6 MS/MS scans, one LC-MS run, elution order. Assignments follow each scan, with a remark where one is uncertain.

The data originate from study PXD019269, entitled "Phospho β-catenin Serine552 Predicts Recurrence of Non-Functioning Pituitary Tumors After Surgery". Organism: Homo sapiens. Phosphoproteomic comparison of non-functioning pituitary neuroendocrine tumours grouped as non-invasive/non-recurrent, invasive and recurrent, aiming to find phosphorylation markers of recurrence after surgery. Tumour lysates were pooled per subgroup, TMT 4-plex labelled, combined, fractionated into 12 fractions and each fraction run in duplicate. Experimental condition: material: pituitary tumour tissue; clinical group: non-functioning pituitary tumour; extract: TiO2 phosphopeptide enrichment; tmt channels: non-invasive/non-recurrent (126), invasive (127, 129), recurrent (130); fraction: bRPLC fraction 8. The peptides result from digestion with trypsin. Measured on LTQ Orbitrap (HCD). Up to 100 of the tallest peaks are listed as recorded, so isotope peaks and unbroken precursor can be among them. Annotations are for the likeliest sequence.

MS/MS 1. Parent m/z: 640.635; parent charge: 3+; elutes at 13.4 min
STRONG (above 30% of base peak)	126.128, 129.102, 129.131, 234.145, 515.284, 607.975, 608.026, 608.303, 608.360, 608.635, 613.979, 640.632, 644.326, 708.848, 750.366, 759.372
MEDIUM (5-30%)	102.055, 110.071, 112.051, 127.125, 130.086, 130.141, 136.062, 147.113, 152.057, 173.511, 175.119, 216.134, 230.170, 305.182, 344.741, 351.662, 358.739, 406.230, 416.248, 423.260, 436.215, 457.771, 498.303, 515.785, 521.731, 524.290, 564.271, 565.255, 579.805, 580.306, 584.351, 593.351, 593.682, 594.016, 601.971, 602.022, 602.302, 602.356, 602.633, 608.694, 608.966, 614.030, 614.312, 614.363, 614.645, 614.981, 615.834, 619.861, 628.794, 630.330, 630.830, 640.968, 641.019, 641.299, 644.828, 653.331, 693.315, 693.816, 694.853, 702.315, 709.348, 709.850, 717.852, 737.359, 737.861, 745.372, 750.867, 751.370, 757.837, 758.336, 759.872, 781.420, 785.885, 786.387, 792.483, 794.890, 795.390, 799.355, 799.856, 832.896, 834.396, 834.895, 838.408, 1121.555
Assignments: -
Call: no confident match

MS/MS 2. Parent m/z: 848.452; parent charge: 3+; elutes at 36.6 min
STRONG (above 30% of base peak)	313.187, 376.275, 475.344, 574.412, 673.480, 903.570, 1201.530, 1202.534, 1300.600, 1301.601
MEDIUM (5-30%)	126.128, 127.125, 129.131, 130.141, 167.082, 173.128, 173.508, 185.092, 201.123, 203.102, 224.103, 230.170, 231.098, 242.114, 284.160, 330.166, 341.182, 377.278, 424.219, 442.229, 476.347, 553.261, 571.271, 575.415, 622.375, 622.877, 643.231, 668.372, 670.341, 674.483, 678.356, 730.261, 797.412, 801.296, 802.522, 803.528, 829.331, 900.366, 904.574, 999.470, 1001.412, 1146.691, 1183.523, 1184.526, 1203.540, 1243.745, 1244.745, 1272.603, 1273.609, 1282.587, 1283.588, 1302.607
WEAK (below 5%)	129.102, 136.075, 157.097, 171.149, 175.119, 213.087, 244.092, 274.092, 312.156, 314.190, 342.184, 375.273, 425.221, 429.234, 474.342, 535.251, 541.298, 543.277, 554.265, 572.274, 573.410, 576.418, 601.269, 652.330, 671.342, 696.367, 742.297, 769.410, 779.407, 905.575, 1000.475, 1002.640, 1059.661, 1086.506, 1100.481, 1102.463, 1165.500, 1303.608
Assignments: 376.275: y1, 475.344: y2, 574.412: y3, 673.480: y4, 802.522: y5, 903.570: y6, 1002.640: y7, 1059.661: y8, 1146.691: y9, 1243.745: y10, 622.375: y10^2, 201.123: b2, 696.367: b7, 797.412: b8, 999.470: b10, 1086.506: b11, 1201.530: b12, 601.269: b12^2, 1300.600: b13, 284.160: b3-H2O, 541.298: b6-H2O, 678.356: b7-H2O, 779.407: b8-H2O, 1183.523: b12-H2O, 1282.587: b13-H2O, 173.128: a2, 668.372: a7, 1272.603: a13, 129.102: internal GV-CO, 157.097: internal GV, 167.082: internal PS-H2O, 185.092: internal PS, 203.102: internal TT, 213.087: internal TE-H2O, 224.103: internal PSG-H2O, 231.098: internal TE, 242.114: internal PSG, 312.156: internal DVP, 330.166: internal VTE, 341.182: internal VPSG, 429.234: internal VTEV, 442.229: internal PSGVT, 571.271: internal PSGVTE, 230.170: intact tag, 126.128: tag reporter, 127.125: tag reporter, 129.131: tag reporter, 130.141: tag reporter, 342.184: internal VPSG 13C, 377.278: y1 13C, 476.347: y2 13C, 572.274: internal PSGVTE 13C, 575.415: y3 13C, 576.418: y3 13C2, 622.877: y10^2 13C, 674.483: y4 13C, 803.528: y5 13C, 904.574: y6 13C, 905.575: y6 13C2, 1000.475: b10 13C, 1184.526: b12-H2O 13C, 1202.534: b12 13C, 1203.540: b12 13C2, 1244.745: y10 13C, 1273.609: a13 13C, 1283.588: b13-H2O 13C, 1301.601: b13 13C, 1302.607: b13 13C2, 1303.608: b13 13C3
Call: VTTVASHTSDSDVPSGVTEVVVK(+229.16) - 0.99

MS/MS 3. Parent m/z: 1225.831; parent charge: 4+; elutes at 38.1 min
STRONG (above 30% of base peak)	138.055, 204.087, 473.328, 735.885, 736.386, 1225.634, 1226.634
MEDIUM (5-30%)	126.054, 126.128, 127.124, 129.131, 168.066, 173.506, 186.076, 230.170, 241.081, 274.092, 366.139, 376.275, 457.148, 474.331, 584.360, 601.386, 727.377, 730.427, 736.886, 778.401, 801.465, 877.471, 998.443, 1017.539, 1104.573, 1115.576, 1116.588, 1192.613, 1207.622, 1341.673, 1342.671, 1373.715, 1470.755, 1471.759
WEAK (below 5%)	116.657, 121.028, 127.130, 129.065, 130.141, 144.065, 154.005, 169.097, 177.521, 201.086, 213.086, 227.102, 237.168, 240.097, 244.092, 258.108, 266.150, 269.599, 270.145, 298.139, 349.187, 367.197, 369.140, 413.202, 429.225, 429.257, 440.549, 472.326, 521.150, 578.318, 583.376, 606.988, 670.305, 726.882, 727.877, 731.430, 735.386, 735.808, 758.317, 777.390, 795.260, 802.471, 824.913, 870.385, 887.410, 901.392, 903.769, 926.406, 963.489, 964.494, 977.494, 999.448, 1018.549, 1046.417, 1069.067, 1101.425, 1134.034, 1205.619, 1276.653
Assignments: 376.275: y1, 778.401: y5, 824.913: y12^2, 1192.613: b9, 726.882: b11^2, 230.170: intact tag, 126.128: tag reporter, 127.124: tag reporter, 127.130: tag reporter, 129.131: tag reporter, 130.141: tag reporter
Call: (+229.16)-GRSSTARC(+57.02)SLFGSDFVNTFDGSM(+15.99)YSFAGYC(+57.02)SYLLAGGC(+57.02)QK(+229.16) isolated at M+1 - 0.55 or (+229.16)-PPQPPSSGPSDGGK(+229.16)DDDAFSESGEMEGFNSGLNSGGSTNSSPK(+229.16) isolated at M+1 - 0.05
Different peptides fit this precursor.

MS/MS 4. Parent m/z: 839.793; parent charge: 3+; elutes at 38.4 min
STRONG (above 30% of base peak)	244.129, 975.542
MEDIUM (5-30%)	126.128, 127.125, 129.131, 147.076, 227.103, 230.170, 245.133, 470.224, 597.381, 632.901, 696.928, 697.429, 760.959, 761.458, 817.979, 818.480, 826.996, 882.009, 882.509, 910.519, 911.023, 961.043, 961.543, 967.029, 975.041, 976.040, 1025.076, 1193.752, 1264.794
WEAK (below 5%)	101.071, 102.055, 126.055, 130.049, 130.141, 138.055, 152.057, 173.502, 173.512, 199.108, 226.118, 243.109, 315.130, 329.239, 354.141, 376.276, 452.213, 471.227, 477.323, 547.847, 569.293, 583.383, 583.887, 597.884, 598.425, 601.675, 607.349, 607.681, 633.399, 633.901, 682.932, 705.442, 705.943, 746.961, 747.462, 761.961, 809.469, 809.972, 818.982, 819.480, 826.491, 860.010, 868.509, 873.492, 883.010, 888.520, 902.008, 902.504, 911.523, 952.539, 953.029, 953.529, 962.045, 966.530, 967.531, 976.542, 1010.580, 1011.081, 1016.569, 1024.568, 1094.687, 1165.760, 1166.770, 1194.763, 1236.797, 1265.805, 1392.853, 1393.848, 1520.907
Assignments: 147.076: y1, 244.129: y2, 470.224: y4, 569.293: y5, 329.239: b1, 598.425: b3, 1094.687: b8, 547.847: b8^2, 1193.752: b9, 597.381: b9^2, 1264.794: b10, 632.901: b10^2, 1392.853: b11, 696.928: b11^2, 1520.907: b12, 760.959: b12^2, 817.979: b13^2, 882.009: b14^2, 910.519: b15^2, 975.041: b16^2, 1024.568: b17^2, 226.118: y2-H2O, 227.103: y2-NH3, 452.213: y4-H2O, 809.469: b13-NH3^2, 873.492: b14-NH3^2, 902.008: b15-NH3^2, 966.530: b16-NH3^2, 1165.760: a9, 1236.797: a10, 243.109: internal QN, 315.130: internal QGE, 101.071: imm(Q), 102.055: imm(E), 230.170: intact tag, 126.128: tag reporter, 127.125: tag reporter, 129.131: tag reporter, 130.141: tag reporter, 245.133: y2 13C, 471.227: y4 13C, 597.884: b9^2 13C, 633.399: b10^2 13C, 633.901: b10^2 13C2, 697.429: b11^2 13C, 761.458: b12^2 13C, 761.961: b12^2 13C2, 809.972: b13-NH3^2 13C, 818.480: b13^2 13C, 818.982: b13^2 13C2, 819.480: b13^2 13C3, 882.509: b14^2 13C, 883.010: b14^2 13C2, 902.504: b15-NH3^2 13C, 911.023: b15^2 13C, 911.523: b15^2 13C2, 967.029: b16-NH3^2 13C, 967.531: b16-NH3^2 13C2, 975.542: b16^2 13C, 976.040: b16^2 13C2, 976.542: b16^2 13C3, 1025.076: b17^2 13C, 1166.770: a9 13C, 1194.763: b9 13C, 1265.805: b10 13C, 1393.848: b11 13C
Call: (+229.16)-VLRPQVTAVAQQNQGEVPEPQ - 0.99

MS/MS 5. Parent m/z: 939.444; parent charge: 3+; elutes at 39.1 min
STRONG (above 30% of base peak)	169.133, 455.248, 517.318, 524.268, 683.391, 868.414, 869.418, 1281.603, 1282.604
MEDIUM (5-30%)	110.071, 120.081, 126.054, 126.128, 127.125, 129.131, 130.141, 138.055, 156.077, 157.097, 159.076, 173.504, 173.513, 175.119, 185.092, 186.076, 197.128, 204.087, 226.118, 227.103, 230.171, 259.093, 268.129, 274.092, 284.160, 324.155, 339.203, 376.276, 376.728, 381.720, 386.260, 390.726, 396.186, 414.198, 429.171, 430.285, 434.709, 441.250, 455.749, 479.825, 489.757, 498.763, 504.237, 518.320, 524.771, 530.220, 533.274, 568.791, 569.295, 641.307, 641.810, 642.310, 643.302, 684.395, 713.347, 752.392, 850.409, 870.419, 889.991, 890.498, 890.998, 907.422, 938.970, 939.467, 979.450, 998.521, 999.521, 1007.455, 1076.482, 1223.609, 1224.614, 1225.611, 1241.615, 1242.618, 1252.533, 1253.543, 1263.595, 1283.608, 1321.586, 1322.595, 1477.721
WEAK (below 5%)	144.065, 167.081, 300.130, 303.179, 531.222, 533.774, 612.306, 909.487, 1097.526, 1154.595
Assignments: 156.077: y1, 300.130: y3, 429.171: y4, 530.220: y5, 643.302: y6, 868.414: y8, 434.709: y8^2, 1097.526: y10, 1281.603: y12, 641.307: y12^2, 1477.721: y14, 430.285: b2, 517.318: b3, 1007.455: b7, 850.409: y8-H2O, 979.450: y9-NH3, 1263.595: y12-H2O, 683.391: b5-H3PO4, 909.487: b7-H3PO4, 1076.482: b8-H2O, 1154.595: b10-H3PO4, 1241.615: b11-H3PO4, 1321.586: b11-H2O, 284.160: internal SPV, 339.203: internal PQL, 414.198: internal PSTQ, 569.295: internal PQLTE, 110.071: imm(H), 230.171: intact tag, 126.128: tag reporter, 127.125: tag reporter, 129.131: tag reporter, 130.141: tag reporter, 518.320: b3 13C, 531.222: y5 13C, 641.810: y12^2 13C, 642.310: y12^2 13C2, 684.395: b5-H3PO4 13C, 869.418: y8 13C, 870.419: y8 13C2, 1242.618: b11-H3PO4 13C, 1282.604: y12 13C, 1283.608: y12 13C2, 1322.595: b11-H2O 13C
Call: (+229.16)-SLSPS(+79.97)PESSASPVPSTQPQLTEGSH - 0.99

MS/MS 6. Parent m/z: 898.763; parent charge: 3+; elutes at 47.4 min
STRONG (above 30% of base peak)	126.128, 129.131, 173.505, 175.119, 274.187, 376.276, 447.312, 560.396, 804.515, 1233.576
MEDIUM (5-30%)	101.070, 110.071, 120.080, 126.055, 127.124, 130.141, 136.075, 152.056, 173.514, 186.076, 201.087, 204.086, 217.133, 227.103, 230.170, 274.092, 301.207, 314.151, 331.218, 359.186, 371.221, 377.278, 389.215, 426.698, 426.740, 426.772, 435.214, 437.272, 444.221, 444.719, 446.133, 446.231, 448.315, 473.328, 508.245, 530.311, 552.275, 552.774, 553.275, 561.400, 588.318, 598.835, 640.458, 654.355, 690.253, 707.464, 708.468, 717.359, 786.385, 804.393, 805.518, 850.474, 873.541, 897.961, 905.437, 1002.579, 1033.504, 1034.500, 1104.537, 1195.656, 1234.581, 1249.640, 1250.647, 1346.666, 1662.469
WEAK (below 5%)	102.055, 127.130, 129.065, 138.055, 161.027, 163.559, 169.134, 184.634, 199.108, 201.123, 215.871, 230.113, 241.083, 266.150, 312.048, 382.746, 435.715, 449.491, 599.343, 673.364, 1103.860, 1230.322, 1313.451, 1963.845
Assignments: 376.276: y1, 447.312: y2, 560.396: y3, 707.464: y4, 804.515: y5, 301.207: b1, 588.318: b4, 717.359: b5, 804.393: b6, 905.437: b7, 1033.504: b8, 1104.537: b9, 1233.576: b10, 1346.666: b11, 873.541: y6-H3PO4, 437.272: y6-H3PO4^2, 1002.579: y7-H3PO4, 1249.640: y9-H3PO4, 786.385: b6-H2O, 201.087: internal AE, 201.123: internal IS, 230.113: internal TQ, 101.070: imm(Q), 102.055: imm(E), 120.080: imm(F), 230.170: intact tag, 126.128: tag reporter, 127.124: tag reporter, 127.130: tag reporter, 129.131: tag reporter, 130.141: tag reporter, 377.278: y1 13C, 448.315: y2 13C, 561.400: y3 13C, 708.468: y4 13C, 805.518: y5 13C, 1034.500: b8 13C, 1234.581: b10 13C, 1250.647: y9-H3PO4 13C
Call: (+229.16)-ATGEESTQAEISC(+57.02)ES(+79.97)PFLAK(+229.16) isolated at M+1 - 0.99